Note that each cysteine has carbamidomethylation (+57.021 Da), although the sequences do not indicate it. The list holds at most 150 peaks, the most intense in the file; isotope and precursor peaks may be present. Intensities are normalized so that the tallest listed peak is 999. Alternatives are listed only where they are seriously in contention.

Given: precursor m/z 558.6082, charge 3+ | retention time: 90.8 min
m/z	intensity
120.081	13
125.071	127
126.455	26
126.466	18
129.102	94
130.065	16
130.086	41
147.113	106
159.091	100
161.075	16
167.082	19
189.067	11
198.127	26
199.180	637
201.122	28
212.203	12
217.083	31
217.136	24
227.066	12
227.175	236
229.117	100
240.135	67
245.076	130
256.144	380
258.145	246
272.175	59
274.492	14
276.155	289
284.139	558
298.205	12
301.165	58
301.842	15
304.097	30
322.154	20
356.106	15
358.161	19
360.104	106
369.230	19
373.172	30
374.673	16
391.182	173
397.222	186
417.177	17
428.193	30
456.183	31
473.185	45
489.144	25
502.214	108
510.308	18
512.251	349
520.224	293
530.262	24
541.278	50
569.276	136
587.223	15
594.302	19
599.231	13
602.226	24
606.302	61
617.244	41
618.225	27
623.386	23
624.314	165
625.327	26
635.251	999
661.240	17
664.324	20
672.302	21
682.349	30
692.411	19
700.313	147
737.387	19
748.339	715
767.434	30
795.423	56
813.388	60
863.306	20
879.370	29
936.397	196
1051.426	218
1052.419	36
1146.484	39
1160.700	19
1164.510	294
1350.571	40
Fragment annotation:
mz,ion
147.113,y1
276.155,y2
391.182,y3
520.224,y4
635.251,y5
748.339,y6
374.673,y6++
879.370,y7
936.397,y8
1051.426,y9
1164.510,y10
227.175,b2
510.308,b4
623.386,b5
129.102,y1-H2O
130.086,y1-NH3
258.145,y2-H2O
130.065,y2-NH3++
373.172,y3-H2O
502.214,y4-H2O
617.244,y5-H2O
618.225,y5-NH3
199.180,a2
161.075,internal GM-CO
189.067,internal GM
201.122,internal LD-CO
217.083,internal DE-CO
227.066,internal DE-H2O
229.117,internal LD
245.076,internal DE
256.144,internal PW-CO
284.139,internal PW
304.097,internal DGM
358.161,internal LDE
360.104,internal DED
397.222,internal LPW
417.177,internal LDGM
473.185,internal LDED
489.144,internal DEDE
512.251,internal PWLD
700.313,internal PWLDGM
159.091,immonium W
Possible identities:
- LLPWLDGMLDEDEK, probability 99%
Calculated mass: 1672.8018 Da | Precursor mass error: +0.6 ppm | Cleavages seen: 11 of 13 | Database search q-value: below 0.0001 | Source protein: Fructose-bisphosphate aldolase (SMACR_08213, A0A8S8ZDL3) | Position in protein: 118-131 | Observed mass: 1672.803 Da

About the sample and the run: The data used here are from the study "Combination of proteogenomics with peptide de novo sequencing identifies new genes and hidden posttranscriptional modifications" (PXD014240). In terms of species, the sample is from Sordaria macrospora. The sample: strain: R19027 (wild type); genotype: wild type; genome: PRJNA391581; material: mycelium; time: 7 days; medium: BMM liquid medium; method: trypsin digestion, pH 8. Digestion was done with trypsin.